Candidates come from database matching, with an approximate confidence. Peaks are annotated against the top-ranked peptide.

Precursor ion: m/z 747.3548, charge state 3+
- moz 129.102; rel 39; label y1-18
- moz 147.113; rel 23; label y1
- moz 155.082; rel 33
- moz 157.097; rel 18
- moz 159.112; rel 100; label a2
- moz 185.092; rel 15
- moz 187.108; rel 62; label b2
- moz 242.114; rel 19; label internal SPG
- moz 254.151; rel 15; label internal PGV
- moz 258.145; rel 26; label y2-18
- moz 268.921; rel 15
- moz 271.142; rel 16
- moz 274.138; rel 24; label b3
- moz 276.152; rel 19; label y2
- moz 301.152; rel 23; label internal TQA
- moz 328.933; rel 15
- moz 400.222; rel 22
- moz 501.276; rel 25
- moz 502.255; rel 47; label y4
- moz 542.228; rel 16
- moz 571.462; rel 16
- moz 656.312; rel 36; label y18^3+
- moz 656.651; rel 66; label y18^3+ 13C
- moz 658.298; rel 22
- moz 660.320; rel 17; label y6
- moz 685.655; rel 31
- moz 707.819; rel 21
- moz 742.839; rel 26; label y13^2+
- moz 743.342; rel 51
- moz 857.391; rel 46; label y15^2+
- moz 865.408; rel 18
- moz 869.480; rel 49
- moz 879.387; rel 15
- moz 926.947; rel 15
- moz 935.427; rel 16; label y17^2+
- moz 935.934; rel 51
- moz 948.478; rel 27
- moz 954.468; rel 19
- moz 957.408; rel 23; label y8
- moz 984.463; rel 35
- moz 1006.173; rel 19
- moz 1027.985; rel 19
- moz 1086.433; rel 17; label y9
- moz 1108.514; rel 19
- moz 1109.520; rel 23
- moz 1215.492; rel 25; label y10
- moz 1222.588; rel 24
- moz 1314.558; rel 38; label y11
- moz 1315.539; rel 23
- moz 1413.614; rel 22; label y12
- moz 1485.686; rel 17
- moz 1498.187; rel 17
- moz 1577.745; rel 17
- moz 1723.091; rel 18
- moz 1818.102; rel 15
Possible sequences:
#1 SVSPGVTQAVVEEHC(cam)ASPEEK (prob. 99%)
Mods: carbamidomethylation on C15 | Calculated monoisotopic mass: 2239.0427 Da | Cleavages seen: 14 of 20 | Species: Mus musculus | Neutral mass: 2239.043 Da

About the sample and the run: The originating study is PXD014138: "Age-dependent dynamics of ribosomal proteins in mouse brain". The analysed material came from Mus musculus. The sample: strain: CD-1 IGS. Protease used: trypsin. For these measurements the instrument was Orbitrap Fusion.